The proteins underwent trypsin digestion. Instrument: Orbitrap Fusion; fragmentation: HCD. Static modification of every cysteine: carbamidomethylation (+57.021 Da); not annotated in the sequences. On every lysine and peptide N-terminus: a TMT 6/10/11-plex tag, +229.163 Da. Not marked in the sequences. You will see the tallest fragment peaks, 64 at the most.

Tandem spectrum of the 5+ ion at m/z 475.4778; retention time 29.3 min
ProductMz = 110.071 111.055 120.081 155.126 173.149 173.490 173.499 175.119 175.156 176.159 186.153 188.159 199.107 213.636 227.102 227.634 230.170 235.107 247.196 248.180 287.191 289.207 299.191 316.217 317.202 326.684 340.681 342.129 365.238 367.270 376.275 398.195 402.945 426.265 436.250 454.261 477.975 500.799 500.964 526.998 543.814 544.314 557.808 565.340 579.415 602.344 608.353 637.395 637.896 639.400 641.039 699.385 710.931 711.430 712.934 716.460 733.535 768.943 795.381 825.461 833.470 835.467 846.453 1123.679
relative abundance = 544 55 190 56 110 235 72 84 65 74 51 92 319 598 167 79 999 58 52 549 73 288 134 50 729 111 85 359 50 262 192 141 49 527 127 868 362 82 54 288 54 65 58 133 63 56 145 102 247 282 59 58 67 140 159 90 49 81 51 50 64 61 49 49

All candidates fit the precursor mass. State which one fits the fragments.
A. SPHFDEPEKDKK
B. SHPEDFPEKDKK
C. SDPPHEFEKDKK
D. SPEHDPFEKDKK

The answer is B, SHPEDFPEKDKK. Ion types: b and y; matched: 7 for A, 14 for B, 4 for C and 9 for D.

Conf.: almost certain
Ion assignments:
110.071 → immonium H
120.081 → immonium F
199.107 → PE-CO internal
227.102 → PE internal
227.634 → b2++
230.170 → intact tag
289.207 → a1
317.202 → b1
340.681 → b4++
342.129 → PED internal
367.270 → y2++
376.275 → y1
398.195 → b5++
426.265 → a2
436.250 → b2-H2O
454.261 → b2
477.975 → y6+++
526.998 → y7+++
565.340 → y8+++
608.353 → y9+++
699.385 → PEKD internal
716.460 → y6++
733.535 → y2
795.381 → b5